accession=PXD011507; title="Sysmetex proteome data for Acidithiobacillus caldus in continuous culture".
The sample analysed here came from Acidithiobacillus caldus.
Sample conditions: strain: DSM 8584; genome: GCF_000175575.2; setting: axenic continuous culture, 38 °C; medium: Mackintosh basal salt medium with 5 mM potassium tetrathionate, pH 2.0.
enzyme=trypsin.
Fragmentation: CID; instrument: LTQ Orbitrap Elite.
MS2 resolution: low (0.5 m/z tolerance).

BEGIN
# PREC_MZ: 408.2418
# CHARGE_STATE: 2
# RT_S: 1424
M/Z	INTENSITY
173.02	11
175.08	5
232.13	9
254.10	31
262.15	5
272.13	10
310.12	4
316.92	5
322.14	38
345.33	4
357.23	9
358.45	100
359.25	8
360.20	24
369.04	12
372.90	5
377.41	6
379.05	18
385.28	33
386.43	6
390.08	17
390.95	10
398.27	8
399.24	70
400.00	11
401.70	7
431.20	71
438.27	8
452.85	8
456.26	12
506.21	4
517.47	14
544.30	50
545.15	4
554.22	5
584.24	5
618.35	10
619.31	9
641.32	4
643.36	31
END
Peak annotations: 173.02 b2; 175.08 y1; 232.13 y2; 254.10 b3-18; 272.13 b3; 322.14 y6^2+; 357.23 a4; 360.20 y3; 372.90 y7^2+; 385.28 b4; 386.43 b4 isotope; 399.24 p-18^2+; 431.20 y4; 438.27 b5-18; 456.26 b5; 544.30 y5; 545.15 y5 isotope; 584.24 b6; 641.32 b7; 643.36 y6
Assignment: ATVLAQGR
Certainty: secure
Chemical formula: C34H62N12O11
Calculated mass: 814.4661 Da
Bonds covered: 7 of 7
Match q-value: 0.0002
From protein: Large ribosomal subunit protein bL21 (rplU, A0A1S6GPC9)
Stretches of unproven order: none